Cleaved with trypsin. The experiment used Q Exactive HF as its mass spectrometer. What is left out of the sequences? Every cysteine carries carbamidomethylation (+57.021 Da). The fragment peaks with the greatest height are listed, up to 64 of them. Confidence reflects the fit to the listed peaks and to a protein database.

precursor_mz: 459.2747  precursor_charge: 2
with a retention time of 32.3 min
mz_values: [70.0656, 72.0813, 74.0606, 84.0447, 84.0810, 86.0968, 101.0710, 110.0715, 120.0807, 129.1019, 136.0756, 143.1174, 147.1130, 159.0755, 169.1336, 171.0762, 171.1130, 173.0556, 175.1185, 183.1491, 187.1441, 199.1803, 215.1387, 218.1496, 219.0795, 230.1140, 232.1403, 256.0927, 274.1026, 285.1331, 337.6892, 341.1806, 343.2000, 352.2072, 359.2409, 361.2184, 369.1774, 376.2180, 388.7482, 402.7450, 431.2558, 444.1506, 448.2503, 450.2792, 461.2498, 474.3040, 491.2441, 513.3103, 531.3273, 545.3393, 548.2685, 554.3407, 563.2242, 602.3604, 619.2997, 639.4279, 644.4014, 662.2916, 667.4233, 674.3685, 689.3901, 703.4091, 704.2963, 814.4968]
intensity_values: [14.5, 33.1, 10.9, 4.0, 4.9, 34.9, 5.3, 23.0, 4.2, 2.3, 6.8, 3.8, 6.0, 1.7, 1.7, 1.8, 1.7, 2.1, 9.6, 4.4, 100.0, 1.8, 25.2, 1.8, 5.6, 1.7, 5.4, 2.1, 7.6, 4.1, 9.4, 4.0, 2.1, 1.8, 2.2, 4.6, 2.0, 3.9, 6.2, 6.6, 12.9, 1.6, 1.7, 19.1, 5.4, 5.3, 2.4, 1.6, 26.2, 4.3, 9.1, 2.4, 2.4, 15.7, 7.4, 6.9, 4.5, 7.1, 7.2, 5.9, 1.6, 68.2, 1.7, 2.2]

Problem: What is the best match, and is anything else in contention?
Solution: TITGAIVSR, probability 0.99

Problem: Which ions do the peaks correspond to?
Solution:
187.1441,a2
703.4091,y7
86.0968,imm L/I
72.0813,imm V
215.1387,b2
602.3604,y6
74.0606,a1
175.1185,y1
474.3040,y4
361.2184,y3
545.3393,y5
343.2000,y7-H2O^2+
352.2072,y7^2+
159.0755,int. TG
230.1140,int. TGA

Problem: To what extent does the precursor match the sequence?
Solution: Taking 459.2744 as the calculated m/z, the error equals +0.7 ppm.

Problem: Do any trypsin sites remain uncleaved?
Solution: The peptide contains none.